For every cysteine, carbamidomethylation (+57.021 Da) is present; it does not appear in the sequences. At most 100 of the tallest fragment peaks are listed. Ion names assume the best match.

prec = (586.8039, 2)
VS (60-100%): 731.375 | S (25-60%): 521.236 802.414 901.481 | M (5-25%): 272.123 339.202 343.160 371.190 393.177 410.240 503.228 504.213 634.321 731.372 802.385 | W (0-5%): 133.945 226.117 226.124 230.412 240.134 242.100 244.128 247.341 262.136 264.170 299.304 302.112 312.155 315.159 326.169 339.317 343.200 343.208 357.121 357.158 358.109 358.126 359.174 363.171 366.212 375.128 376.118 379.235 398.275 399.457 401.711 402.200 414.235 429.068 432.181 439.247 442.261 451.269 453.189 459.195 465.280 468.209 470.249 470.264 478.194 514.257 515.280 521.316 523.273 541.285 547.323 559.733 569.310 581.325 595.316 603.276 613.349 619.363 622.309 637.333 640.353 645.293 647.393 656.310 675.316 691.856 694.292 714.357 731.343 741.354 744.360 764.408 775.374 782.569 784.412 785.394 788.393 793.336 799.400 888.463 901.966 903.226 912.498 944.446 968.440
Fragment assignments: 262.14 -> y2 +DK, 393.18 -> y3 +M, 521.24 -> y4 +Q, 634.32 -> y5 +I, 731.38 -> y6 +P, 802.41 -> y7 +A, 401.71 -> y7^2, 901.48 -> y8 +V, 272.12 -> b3 +DGV, 371.19 -> b4 +V, 503.23 -> y4-H2O, 504.21 -> y4-NH3, 714.36 -> y6-NH3, 784.41 -> y7-H2O, 785.39 -> y7-NH3, 244.13 -> a3, 339.20 -> int(PIQ), 410.24 -> int(APIQ)
Candidate: DGVVAPIQMDK [very strong]
Modified residues: none | Molecular formula: C50H85N13O17S | Calculated monoisotopic mass: 1171.5907 Da | Precursor error: +2.2 ppm | Matched intensity: 67% | Bonds covered: 7 of 10 | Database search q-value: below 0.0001 | Species: Schizosaccharomyces pombe

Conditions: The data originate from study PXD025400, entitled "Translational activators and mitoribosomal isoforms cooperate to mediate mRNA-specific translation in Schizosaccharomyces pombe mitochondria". The biological material was derived from Schizosaccharomyces pombe 927. Sample details: material: mitochondria; extract: anti-cMyc immunoprecipitate. Proteins were proteolysed with trypsin. For these measurements the instrument was timsTOF Pro.